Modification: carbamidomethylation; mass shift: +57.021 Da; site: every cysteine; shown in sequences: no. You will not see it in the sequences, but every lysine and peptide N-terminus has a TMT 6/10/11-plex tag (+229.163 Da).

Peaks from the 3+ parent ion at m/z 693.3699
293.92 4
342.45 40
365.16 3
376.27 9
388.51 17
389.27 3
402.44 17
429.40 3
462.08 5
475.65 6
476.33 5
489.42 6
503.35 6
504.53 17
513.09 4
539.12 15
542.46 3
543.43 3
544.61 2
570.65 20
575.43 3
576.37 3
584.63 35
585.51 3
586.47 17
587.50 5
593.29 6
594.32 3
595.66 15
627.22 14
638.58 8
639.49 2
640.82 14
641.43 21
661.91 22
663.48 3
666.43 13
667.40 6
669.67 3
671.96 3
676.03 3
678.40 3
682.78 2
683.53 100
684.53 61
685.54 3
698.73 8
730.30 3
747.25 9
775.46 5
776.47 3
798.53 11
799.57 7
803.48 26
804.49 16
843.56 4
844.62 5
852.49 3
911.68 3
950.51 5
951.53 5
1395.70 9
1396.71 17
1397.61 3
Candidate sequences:
- LCYHFGCLDPPLK, 99%
PTMs: only the fixed ones | Calculated mass: 2077.0895 Da | Explained intensity: 56% | Cleavages seen: 11 of 12 | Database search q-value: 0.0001 | Source protein: PHD finger protein 14 (PHF14, O94880) | Residues: 891-903 | Measured neutral mass: 2077.088 Da | Residues the ladder does not order: L1-C2
Marked peaks: {"376.27": "y1 +K", "489.42": "y2 +L", "586.47": "y3 +P", "293.92": "y3++", "683.53": "y4 +P", "342.45": "y4++", "798.53": "y5 +D", "911.68": "y6 +L", "638.58": "y9++ +FGC", "503.35": "b2 +LC", "666.43": "b3 +Y", "803.48": "b4 +H", "402.44": "b4++", "950.51": "b5 +F", "504.53": "b6++ +G", "584.63": "b7++ +C", "640.82": "b8++ +L", "1395.70": "b9 +D", "747.25": "b10++ +P", "575.43": "b7-H2O++", "775.46": "a4", "587.50": "y3 isotope", "667.40": "b3 isotope", "799.57": "y5 isotope", "804.49": "b4 isotope"}

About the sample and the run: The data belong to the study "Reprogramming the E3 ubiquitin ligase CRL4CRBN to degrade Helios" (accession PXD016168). The sample derives from Homo sapiens. The sample: run type: fraction series; strain: Jurkat; material: cells; health: T-cell acute lymphoblastic leukemia cell line; time: 4 hours; tmt channels: vehicle (DMSO) x3, ALV1 1 µM, ALV2 1 µM; fraction: 12. enzyme=trypsin. Run on Orbitrap Fusion Lumos, fragmented with CID. MS2 resolution: low (0.5 m/z tolerance).